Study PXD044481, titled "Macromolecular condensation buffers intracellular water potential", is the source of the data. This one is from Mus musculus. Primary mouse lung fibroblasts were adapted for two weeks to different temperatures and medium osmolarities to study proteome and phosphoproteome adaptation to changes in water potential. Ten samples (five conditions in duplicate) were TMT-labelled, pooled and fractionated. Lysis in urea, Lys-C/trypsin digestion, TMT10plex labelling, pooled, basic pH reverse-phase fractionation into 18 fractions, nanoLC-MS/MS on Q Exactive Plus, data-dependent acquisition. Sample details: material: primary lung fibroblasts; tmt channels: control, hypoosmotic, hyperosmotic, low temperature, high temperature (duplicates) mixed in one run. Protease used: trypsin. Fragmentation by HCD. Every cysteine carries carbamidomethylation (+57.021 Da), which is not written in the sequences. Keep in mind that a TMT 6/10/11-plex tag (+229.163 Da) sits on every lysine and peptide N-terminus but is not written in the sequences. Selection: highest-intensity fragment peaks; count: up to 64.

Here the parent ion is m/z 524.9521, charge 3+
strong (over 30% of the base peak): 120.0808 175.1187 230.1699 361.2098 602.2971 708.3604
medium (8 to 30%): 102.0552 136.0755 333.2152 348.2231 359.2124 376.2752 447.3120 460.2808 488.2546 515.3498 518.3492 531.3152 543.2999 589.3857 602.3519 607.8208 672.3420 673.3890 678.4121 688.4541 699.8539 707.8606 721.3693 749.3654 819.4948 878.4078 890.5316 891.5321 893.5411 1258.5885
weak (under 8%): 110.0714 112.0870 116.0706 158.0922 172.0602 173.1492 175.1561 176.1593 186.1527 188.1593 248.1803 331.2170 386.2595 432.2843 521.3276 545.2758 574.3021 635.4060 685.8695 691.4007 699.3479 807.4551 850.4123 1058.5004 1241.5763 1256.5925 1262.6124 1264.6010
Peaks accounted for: imm(E) (102.0552); imm(R-NH3) (112.0870); imm(F) (120.0808); imm(Y) (136.0755); y1-NH3 (158.0922); y1 (175.1187); intact tag (230.1699); a1 (331.2170); y3++ (348.2231); b1 (359.2124); b2 (488.2546); y2-NH3 (515.3498); y7++ (543.2999); b3 (545.2758); a4 (574.3021); b4 (602.2971); y8++ (607.8208); y3-NH3 (678.4121); a5 (721.3693); b5 (749.3654); y4-NH3 (807.4551); a6 (850.4123); b6 (878.4078)
Matches:
1) EEGGFEYKR: 99%
Modifications: only the fixed ones
Elemental formula: C65[13C]8H111N15[15N]2O21
Calculated monoisotopic mass: 1571.8350 Da
Precursor mass error: -0.3 ppm
Intensity explained: 48%
Bonds covered: 7 of 8
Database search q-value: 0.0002
Protein match: Coatomer subunit gamma-1 (Copg1, Q9QZE5)
Taxon: Mus musculus
Order not fixed by the main ion series: Y7-K8